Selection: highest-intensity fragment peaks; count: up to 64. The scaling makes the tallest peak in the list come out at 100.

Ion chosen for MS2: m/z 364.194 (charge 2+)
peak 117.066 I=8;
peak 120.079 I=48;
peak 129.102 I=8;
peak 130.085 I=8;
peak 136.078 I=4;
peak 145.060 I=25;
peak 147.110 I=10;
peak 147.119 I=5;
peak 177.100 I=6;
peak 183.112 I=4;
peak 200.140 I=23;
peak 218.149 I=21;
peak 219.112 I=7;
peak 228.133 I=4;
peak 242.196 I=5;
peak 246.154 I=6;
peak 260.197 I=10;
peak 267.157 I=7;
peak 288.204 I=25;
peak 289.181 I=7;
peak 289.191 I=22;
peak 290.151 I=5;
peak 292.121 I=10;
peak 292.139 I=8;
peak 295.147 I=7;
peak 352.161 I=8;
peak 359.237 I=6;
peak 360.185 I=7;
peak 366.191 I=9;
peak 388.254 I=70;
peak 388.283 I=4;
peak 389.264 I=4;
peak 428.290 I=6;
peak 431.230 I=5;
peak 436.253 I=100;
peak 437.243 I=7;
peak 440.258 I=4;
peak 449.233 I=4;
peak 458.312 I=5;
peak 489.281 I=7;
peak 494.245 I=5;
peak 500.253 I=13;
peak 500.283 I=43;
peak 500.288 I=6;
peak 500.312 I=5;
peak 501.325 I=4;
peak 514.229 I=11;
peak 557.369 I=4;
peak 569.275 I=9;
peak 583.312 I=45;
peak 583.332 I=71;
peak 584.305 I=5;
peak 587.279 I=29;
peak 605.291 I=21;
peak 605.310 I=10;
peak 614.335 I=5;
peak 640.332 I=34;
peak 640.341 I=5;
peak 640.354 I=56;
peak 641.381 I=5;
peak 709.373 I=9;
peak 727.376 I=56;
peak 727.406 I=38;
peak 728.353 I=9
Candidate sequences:
- SGFFAAK (99%)
Modifications: none
Formula: C35H50N8O9
Calculated mass: 726.3701 Da
Explained intensity: 34%
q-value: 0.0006
Neutral mass: 726.373 Da
Stretches of unproven order: none
Peak annotations:
  436.253 y(4)+
  727.376 precursor+
  120.079 imm F
  145.060 b(2)+
  200.140 y(2)-H2O+
  289.191 y(3)+
  218.149 y(2)+
  147.110 y(1)+
  130.085 y(1)-NH3+
  117.066 a(2)+
  129.102 y(1)-H2O+
  352.161 int(GFF)
  640.341 y(6)+
  290.151 int(FAA)

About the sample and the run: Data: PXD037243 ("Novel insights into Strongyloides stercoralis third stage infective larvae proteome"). Species: Strongyloides stercoralis. The study characterises the proteome of Strongyloides stercoralis infective third-stage larvae (iL3) cultured from the stool of an infected person. Identified proteins were annotated by GO and InterPro terms and screened for low homology and predicted B-cell epitopes to propose serodiagnostic candidates. There is no comparison between conditions. Sample conditions: material: infective third-stage larvae (iL3); time: 3 days agar plate culture; extract: RapiGest SF in TEAB lysate, tryptic digest. Digestion of the proteins employed trypsin. Tandem mass spectra were obtained on TripleTOF 5600.